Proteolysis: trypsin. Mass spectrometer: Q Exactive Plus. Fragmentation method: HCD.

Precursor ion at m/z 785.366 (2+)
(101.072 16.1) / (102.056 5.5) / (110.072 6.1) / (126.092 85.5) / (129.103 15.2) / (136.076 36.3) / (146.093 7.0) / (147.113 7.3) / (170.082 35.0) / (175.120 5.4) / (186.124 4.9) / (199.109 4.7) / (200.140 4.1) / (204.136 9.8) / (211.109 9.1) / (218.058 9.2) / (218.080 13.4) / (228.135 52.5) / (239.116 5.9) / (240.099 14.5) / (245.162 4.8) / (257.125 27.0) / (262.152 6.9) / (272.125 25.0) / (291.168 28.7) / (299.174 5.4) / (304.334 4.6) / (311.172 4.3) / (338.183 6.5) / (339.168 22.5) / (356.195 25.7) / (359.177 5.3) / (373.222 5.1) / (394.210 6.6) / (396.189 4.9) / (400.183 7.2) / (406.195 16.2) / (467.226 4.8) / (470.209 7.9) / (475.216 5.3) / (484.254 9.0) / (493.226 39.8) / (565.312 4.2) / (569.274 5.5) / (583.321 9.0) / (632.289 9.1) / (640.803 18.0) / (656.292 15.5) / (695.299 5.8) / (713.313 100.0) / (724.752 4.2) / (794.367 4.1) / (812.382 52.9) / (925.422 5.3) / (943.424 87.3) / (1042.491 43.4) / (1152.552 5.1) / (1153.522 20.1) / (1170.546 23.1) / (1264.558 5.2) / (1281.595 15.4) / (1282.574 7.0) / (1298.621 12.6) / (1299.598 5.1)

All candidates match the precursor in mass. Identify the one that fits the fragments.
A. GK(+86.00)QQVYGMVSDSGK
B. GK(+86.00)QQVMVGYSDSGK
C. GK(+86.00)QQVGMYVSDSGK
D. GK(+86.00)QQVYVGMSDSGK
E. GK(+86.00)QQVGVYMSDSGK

Answer: B

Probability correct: 0.99
Annotated peaks:
ion	m/z
imm Q	101.072
y_1-H2O+	129.103
imm Y	136.076
y_1+	147.113
y_2-H2O+	186.124
int. QV-CO	200.140
y_2+	204.136
int. QV	228.135
int. QQ	257.125
b_2+	272.125
y_3+	291.168
int. QQV	356.195
int. QVM	359.177
b_3+	400.183
y_4+	406.195
y_5-H2O+	475.216
y_5+	493.226
y_12-H2O++	640.803
y_6+	656.292
y_7-H2O+	695.299
y_7+	713.313
y_8-H2O+	794.367
y_8+	812.382
y_9+	943.424
y_10+	1042.491
y_11-NH3+	1153.522
y_11+	1170.546
y_12-NH3+	1281.595
y_12+	1298.621